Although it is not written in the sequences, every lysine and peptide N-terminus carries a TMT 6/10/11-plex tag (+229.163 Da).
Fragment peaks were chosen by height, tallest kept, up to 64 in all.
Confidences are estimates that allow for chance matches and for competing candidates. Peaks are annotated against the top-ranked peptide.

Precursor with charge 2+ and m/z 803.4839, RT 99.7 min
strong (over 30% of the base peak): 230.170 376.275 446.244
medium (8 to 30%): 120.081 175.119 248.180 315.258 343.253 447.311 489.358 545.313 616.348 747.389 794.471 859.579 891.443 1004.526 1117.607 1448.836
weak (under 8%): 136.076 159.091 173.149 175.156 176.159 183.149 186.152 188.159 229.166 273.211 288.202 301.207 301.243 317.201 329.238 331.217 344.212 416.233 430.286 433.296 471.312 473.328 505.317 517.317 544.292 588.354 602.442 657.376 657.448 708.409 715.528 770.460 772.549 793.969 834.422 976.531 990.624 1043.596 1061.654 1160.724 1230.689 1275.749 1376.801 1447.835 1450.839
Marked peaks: cleaved tag at 230.17, y1+ at 376.28, b2+ at 446.24, b4+ at 616.35, b8+ at 1004.53, y2+ at 489.36, b7+ at 891.44, b3+ at 545.31, b9+ at 1117.61, p-H2O++ at 794.47, y6+ at 859.58, b5+ at 747.39, b1+ at 331.22, y8+ at 1061.65, y3+ at 602.44, y5+ at 772.55, y7+ at 990.62, a8+ at 976.53, b6+ at 834.42, y9+ at 1160.72, b10+ at 1230.69, y4+ at 715.53, a4+ at 588.35, y10+ at 1275.75, a3+ at 517.32
Peptide: TDVAMSGLLIK
Probability correct: 99%
Alternatives: none
PTMs: only the fixed ones | Elemental formula: C66[13C]8H130N14[15N]2O20S | Theoretical neutral mass: 1604.9577 Da | Share of listed intensity explained: 62% | Bond coverage: 10 of 10 | Residues whose order the peaks leave open: none

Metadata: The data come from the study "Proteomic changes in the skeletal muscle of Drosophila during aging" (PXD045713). Origin (species): Drosophila melanogaster. The digestion used trypsin. Recorded with HCD fragmentation (instrument: Orbitrap Fusion).